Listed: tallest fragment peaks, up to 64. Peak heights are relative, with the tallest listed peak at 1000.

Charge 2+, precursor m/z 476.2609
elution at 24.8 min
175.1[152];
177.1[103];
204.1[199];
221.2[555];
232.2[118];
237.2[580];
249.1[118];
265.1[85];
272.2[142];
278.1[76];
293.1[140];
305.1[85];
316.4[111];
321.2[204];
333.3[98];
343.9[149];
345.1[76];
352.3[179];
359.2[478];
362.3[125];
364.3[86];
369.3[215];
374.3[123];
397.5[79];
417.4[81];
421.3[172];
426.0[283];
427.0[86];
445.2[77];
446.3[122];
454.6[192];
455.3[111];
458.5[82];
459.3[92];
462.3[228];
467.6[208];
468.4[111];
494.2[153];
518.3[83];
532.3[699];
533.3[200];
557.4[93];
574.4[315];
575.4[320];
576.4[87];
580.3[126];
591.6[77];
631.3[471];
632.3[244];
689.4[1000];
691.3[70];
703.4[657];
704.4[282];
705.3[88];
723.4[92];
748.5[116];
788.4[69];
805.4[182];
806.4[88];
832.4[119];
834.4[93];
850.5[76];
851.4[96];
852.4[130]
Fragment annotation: 204.1 is y2, 221.2 is a2, 249.1 is b2, 333.3 is y3, 352.3 is y6^2+, 359.2 is b3-H2O, 426.0 is y7^2+, 446.3 is y4, 467.6 is p-H2O^2+, 575.4 is y5, 576.4 is y5 isotope, 703.4 is y6, 704.4 is y6 isotope, 748.5 is b6, 788.4 is b7-NH3, 805.4 is b7, 806.4 is b7 isotope, 850.5 is y7
Putative peptide: TFKELEGK
Reliability: 0.99
Molecular formula: C43H70N10O14 | Monoisotopic mass: 950.5073 Da | Precursor mass error: -0.1 ppm | Bond coverage: 7 of 7 | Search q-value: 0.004 | Residues whose order the peaks leave open: none

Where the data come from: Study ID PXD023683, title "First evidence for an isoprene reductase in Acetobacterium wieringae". An anaerobic enrichment culture dominated by Acetobacterium wieringae (with a minor Comamonas sp.) was grown on H2/bicarbonate with or without isoprene to find proteins involved in isoprene reduction to methylbutene. Label-free comparative metaproteomics of replicate cultures from both conditions was combined with metagenome-assembled genomes. Sample conditions: organism: enrichment culture (Acetobacterium wieringae and Comamonas sp.); material: cells; medium: H2/bicarbonate minimal medium; treatment: no isoprene; time: 10 days. enzyme=trypsin. Fragmentation by HCD; spectra measured on Orbitrap Fusion Lumos. Low-resolution MS/MS; allow 0.5 m/z on fragment masses.